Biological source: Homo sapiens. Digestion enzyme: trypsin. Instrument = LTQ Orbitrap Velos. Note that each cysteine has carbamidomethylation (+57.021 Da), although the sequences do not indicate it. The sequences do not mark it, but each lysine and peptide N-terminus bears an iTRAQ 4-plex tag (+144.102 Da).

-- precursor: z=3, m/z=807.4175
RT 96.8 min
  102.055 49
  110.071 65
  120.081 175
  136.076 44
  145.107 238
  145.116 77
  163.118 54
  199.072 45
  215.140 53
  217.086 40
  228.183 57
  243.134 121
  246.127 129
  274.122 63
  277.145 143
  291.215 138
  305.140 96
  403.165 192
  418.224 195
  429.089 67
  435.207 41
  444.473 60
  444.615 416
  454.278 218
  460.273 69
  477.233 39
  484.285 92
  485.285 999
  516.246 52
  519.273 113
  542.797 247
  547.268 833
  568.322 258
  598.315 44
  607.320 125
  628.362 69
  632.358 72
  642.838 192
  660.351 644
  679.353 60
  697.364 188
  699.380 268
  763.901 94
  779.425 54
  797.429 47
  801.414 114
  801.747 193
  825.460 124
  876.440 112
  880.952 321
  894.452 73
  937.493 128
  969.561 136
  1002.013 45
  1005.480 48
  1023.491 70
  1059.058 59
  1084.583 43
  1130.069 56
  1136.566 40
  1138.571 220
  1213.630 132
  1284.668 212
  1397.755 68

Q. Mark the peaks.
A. 291.215: y1 +K | 454.278: y2 +Y | 568.322: y3 +N | 697.364: y4 +E | 969.561: y5 +K | 485.285: y5^2 | 1084.583: y6 +D | 542.797: y6^2 | 1213.630: y7 +E | 607.320: y7^2 | 1284.668: y8 +A | 642.838: y8^2 | 1397.755: y9 +L | 699.380: y9^2 | 763.901: y10^2 +E | 880.952: y12^2 +FS | 937.493: y13^2 +L | 1002.013: y14^2 +E | 305.140: b1 +C | 418.224: b2 +L | 547.268: b3 +E | 660.351: b4 +L | 894.452: b6 +FS | 1023.491: b7 +E | 679.353: y4-18 | 598.315: y7-18^2 | 876.440: b6-18 | 1005.480: b7-18 | 277.145: a1 | 519.273: a3 | 632.358: a4 | 801.414: prec-18^3 | 801.747: prec-17^3 | 215.140: LE-28 internal | 243.134: LE internal | 477.233: ELFS internal | 102.055: E immonium | 120.081: F immonium | 136.076: Y immonium

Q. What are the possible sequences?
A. CLELFSELAEDKENYK
Est. probability: 0.99